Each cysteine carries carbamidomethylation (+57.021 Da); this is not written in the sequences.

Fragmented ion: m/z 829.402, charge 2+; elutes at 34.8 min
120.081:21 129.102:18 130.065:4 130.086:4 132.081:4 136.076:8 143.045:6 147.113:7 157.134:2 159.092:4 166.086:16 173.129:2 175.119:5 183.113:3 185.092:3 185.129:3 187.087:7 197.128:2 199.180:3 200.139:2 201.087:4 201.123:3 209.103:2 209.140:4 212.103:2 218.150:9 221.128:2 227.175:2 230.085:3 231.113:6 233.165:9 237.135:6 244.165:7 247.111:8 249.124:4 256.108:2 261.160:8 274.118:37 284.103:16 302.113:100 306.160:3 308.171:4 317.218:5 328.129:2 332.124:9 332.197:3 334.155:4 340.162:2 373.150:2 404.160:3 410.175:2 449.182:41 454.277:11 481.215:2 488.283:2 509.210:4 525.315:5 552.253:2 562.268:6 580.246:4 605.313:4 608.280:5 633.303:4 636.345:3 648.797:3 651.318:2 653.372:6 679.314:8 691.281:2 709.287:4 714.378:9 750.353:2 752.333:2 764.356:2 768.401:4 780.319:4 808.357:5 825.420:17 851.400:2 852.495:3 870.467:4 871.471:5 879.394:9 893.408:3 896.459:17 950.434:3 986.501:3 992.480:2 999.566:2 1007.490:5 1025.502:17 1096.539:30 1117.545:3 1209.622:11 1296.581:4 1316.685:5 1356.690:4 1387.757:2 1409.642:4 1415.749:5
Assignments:
- 147.11: y1 +K
- 218.15: y2 +A
- 317.22: y3 +V
- 454.28: y4 +H
- 525.32: y5 +A
- 653.37: y6 +Q
- 768.40: y7 +D
- 825.42: y8 +G
- 896.46: y9 +A
- 1025.50: y10 +E
- 1096.54: y11 +A
- 1209.62: y12 +L
- 605.31: y12^2
- 1356.69: y13 +F
- 302.11: b2 +DW
- 449.18: b3 +F
- 562.27: b4 +L
- 633.30: b5 +A
- 129.10: y1-H2O
- 130.09: y1-NH3
- 200.14: y2-H2O
- 201.12: y2-NH3
- 636.35: y6-NH3
- 1007.49: y10-H2O
- 284.10: b2-H2O
- 274.12: a2
- 157.13: internal LA-CO
- 185.13: internal LA
- 201.09: internal AE
- 209.10: internal AH
- 209.14: internal HV-CO
- 233.17: internal FL-CO
- 237.14: internal HV
- 261.16: internal FL
- 306.16: internal WF-CO
- 308.17: internal AHV
- 332.20: internal FLA
- 334.16: internal WF
- 120.08: imm. F
- 159.09: imm. W
First choice: DWFLAEAGDQAHVAK, almost certain, 99%
Modifications: none | Chemical formula: C75H108N20O23 | Calculated monoisotopic mass: 1656.7896 Da | Matched intensity: 66% | Bonds covered: 13 of 14 | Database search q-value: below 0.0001 | Organism: Aliivibrio salmonicida | Neutral mass: 1656.789 Da | Stretches of unproven order: D1-W2

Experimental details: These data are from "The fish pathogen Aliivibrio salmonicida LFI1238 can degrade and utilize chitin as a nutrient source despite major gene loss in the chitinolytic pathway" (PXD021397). The specimen is from Aliivibrio salmonicida LFI1238. Sample conditions: strain: LFI1238; medium: minimal medium with 1% beta-chitin as sole carbon source; time: mid-exponential phase. The digesting enzyme was trypsin. Instrument: Q Exactive; fragmentation: HCD.